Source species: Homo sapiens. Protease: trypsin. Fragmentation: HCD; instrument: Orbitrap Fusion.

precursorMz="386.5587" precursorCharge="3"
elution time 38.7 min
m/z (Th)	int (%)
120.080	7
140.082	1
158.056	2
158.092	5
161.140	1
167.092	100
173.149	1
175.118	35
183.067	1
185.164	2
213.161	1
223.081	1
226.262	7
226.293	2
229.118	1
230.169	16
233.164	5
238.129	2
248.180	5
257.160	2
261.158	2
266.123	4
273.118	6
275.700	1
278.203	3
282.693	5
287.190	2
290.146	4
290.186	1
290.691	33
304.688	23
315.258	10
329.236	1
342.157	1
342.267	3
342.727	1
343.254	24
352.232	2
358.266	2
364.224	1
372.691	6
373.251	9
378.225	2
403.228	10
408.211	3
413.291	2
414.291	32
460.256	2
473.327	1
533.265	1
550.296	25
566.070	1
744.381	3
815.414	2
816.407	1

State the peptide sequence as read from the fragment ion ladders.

Since the precursor at m/z 386.5587 has charge 3+, its neutral mass is 1156.654 Da.

y ions: C-terminus first, starting mass water plus a proton (19.018):
y1 175.118: +156.100 = R
y2 290.146: +115.028 = D
y3 403.228: +113.082 = L/I
y4 550.296: +147.068 = F
y5 744.381: +194.085 = H(+57.02)
y6 815.414: +71.033 = A
Going from the last y ion to the whole peptide (MH+): 342.25 = L/I with the terminal +229.16

With a proton (1.007) as the starting point, the b ladder from the N-terminus reads:
b1 343.254: +342.247 = L/I with the terminal +229.16
b2 414.291: +71.037 = A

This spectrum was matched to [+229.1629]-IAH[+57.0215]FLDR, which has a computed mass of 1156.656 Da. Telling L from I takes more than these masses.

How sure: 90%
Identified fragments:
  175.118 y1
  290.146 y2
  403.228 y3
  550.296 y4
  744.381 y5
  372.691 y5++
  815.414 y6
  408.211 y6++
  343.254 b1
  414.291 b2
  304.688 b3++
  378.225 b4++
  158.092 y1-NH3
  273.118 y2-NH3
  533.265 y4-NH3
  315.258 a1
  229.118 int. LD
  233.164 int. FL-CO
  238.129 int. AH[+57.0215]-CO
  261.158 int. FL
  266.123 int. AH[+57.0215]
  342.157 int. H[+57.0215]F
  120.080 Imm-F
  230.169 tag ion